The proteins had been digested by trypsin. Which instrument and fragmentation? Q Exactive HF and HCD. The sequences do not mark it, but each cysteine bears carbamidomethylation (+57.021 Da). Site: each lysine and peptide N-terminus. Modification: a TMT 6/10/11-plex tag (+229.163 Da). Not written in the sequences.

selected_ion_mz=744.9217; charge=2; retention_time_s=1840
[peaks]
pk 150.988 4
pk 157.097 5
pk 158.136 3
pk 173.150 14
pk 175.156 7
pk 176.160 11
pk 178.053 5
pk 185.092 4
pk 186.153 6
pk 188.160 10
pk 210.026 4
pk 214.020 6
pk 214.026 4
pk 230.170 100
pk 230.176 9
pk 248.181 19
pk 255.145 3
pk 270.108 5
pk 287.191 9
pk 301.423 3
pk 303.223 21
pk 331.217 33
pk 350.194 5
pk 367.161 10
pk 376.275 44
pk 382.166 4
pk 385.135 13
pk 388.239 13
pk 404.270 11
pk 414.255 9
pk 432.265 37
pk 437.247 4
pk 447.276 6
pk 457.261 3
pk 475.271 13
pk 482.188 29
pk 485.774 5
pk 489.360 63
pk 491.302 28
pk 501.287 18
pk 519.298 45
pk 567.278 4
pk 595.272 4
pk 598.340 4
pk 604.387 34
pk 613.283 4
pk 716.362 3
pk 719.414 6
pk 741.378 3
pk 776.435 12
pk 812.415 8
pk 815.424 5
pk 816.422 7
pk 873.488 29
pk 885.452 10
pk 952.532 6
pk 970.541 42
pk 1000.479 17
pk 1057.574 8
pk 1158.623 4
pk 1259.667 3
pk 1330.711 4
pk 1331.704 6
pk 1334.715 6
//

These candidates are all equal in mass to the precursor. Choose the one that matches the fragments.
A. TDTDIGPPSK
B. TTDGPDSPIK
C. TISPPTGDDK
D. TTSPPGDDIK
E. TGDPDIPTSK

D (TTSPPGDDIK). Compare the matched b and y ions: 3 for A, 7 for B, 4 for C, 16 for D and 4 for E.

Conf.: high, 99%
Fragment annotation:
376.28  y1
489.36  y2
604.39  y3
719.41  y4
776.44  y5
873.49  y6
437.25  y6(2+)
970.54  y7
485.77  y7(2+)
1057.57  y8
1158.62  y9
331.22  b1
432.27  b2
519.30  b3
885.45  b7
1000.48  b8
952.53  y7-18
414.26  b2-18
501.29  b3-18
598.34  b4-18
303.22  a1
404.27  a2
491.30  a3
157.10  internal-SP-28
185.09  internal-SP
270.11  internal-PGD
367.16  internal-PPGD
385.14  internal-PGDD
482.19  internal-PPGDD
595.27  internal-PPGDDI
230.17  intact tag